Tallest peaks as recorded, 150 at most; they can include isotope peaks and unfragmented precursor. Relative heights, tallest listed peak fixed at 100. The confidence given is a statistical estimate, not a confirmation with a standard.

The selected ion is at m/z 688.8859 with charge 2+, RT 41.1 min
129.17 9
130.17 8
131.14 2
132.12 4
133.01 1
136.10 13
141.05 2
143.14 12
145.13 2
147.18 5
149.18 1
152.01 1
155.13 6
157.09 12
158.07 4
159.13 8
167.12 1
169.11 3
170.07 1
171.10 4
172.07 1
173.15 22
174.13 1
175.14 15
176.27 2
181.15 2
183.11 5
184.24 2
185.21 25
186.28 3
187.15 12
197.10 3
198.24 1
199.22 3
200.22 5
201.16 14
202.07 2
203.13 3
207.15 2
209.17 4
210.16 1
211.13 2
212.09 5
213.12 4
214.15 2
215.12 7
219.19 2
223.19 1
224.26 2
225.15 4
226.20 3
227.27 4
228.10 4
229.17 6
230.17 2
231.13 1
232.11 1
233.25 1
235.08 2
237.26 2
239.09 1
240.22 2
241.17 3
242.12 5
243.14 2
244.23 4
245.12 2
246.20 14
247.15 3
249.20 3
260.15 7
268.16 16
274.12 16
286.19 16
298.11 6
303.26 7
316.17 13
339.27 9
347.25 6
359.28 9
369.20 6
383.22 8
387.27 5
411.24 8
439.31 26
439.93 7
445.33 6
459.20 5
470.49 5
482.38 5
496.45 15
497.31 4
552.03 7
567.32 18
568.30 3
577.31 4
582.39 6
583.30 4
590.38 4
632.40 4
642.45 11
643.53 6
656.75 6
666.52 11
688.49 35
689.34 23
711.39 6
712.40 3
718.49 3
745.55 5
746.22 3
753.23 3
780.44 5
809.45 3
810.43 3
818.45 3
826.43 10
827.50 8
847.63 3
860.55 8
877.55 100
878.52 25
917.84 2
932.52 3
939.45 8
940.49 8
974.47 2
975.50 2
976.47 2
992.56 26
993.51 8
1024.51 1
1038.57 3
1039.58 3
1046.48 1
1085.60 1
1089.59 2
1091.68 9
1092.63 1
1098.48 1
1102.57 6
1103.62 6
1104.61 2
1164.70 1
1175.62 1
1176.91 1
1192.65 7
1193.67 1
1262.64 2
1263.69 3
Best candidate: LATVDPNVAHALR, 98%
Chemical formula: C60H101N19O18; Intensity explained: 39%; Bonds covered: 12 of 12
Ion assignments:
877.55 y8+
992.56 y9+
439.31 y8++
878.52 y8+ 13C
185.21 b2+
567.32 y5+
286.19 b3+
268.16 b3-H2O+
175.14 y1+
496.45 y4+
157.09 a2+ or y1-H2O+
666.52 y6+
359.28 y3+
1091.68 y10+
993.51 y9+ 13C
860.55 y8-NH3+
1192.65 y11+
711.39 b7+
780.44 y7+
482.38 b5-H2O+
497.31 y4+ 13C
568.30 y5+ 13C
712.40 b7+ 13C
810.43 b8+
1263.69 y12+
975.50 y9-NH3+
1089.59 b11+
1193.67 y11+ 13C
1092.63 y10+ 13C

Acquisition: Species sampled: Mycolicibacterium smegmatis. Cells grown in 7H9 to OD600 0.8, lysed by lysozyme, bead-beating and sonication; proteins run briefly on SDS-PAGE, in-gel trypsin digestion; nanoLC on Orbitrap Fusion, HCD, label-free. Sample conditions: material: whole cells; medium: Middlebrook 7H9; time: mid-exponential phase (OD600 0.8); genotype: wild type. Proteins were cut into peptides with trypsin. Source instrument: Orbitrap Fusion. The fragment scans are low resolution (about ±0.5 m/z).